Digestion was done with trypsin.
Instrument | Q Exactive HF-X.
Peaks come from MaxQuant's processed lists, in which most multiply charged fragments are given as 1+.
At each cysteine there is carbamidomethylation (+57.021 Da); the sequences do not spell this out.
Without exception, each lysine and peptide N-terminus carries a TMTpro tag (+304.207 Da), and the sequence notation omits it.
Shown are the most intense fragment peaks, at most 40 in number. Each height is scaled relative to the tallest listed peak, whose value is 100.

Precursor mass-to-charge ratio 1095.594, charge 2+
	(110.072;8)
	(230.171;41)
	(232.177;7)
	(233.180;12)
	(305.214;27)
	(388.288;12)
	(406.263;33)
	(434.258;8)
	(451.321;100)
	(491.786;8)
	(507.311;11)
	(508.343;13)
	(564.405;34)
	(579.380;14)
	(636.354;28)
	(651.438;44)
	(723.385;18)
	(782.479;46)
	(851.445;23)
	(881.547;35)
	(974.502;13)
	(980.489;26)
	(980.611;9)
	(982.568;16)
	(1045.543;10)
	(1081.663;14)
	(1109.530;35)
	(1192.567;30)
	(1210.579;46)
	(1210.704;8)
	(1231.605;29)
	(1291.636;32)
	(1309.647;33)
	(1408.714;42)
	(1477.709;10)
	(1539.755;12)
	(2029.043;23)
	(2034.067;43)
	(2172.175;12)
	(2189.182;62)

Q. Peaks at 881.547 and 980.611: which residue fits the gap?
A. The residue mass of valine (V) is 99.068, which matches the gap of 99.064.

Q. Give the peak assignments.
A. y(1)+ +K 451.321; y(2)+ +L 564.405; y(3)+ +S 651.438; y(4)+ +M 782.479; y(5)+ +V 881.547; y(6)+ +V 980.611; y(7)+ +T 1081.663; y(8)+ +E 1210.704; b(1)+ +T 406.263; b(2)+ +T 507.311; b(3)+ +E 636.354; b(4)+ +S 723.385; b(5)+ +Q 851.445; b(6)+ +E 980.489; b(7)+ +E 1109.530; b(8)+ +T 1210.579; b(9)+ +V 1309.647; b(10)+ +V 1408.714; b(11)+ +M 1539.755; b(8)-H2O+ 1192.567; b(9)-H2O+ 1291.636; cleaved tag 305.214

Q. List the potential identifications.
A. TTESQEETVVMSLK (0.99)

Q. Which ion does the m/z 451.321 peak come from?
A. The signal at m/z 451.321 is annotated y(1)+: the last residue (K), charge 1+.

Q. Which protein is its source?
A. Caldesmon (CALD1, Q05682), residues 216 to 229.